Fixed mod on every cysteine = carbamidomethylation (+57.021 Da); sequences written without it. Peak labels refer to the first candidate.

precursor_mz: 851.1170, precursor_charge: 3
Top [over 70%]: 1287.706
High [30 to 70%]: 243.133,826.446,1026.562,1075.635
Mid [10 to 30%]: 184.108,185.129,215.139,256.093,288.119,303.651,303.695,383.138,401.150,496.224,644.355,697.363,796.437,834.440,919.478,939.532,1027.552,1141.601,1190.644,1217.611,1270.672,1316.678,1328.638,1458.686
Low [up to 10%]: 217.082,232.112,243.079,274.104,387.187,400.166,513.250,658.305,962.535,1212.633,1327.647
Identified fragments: 1287.706 -> y11, 1075.635 -> y9, 834.440 -> y7, 288.119 -> int. AES, 1190.644 -> y10, 644.355 -> b6, 796.437 -> b8-H2O, 401.150 -> b4-NH3, 1270.672 -> y11-NH3, 1458.686 -> b14-H2O, 185.129 -> int. LA, 697.363 -> b7-H2O, 232.112 -> a2, 513.250 -> b5-H2O, 962.535 -> y8, 243.079 -> b2-NH3, 400.166 -> b4-H2O, 217.082 -> int. ES, 387.187 -> int. VAES
Assignment: QMASILAVAESYPDLKANQNFLK [probable, 90%]
Modified residues: none
Monoisotopic mass: 2550.3152 Da
Precursor mass error: +5.5 ppm
Explained intensity: 47%
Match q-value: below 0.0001
Protein match: LemA family protein (lemA, Q93D94)
Position in protein: 96-118
Protein's organism: Streptococcus mutans
Stretches of unproven order: Q1-L6, A7-Y12, A17-K23
Probably mixed in: IEMDGESIGSFAFAVK [z=2] - 243.133 -> b2, 826.446 -> y8, 939.532 -> y9, 1026.562 -> y10, 1327.647 -> y13

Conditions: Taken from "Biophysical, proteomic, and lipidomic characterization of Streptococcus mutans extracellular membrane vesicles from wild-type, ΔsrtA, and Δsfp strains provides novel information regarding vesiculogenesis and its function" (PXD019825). Derived from Streptococcus mutans serotype C. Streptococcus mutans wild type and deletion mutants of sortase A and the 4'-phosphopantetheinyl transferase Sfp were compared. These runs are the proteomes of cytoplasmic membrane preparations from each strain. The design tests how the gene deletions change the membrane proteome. Sample conditions: material: cytoplasmic membrane; medium: Terleckyj defined medium; genotype: wild type. Proteolysis: trypsin. MS instrument: Q Exactive HF.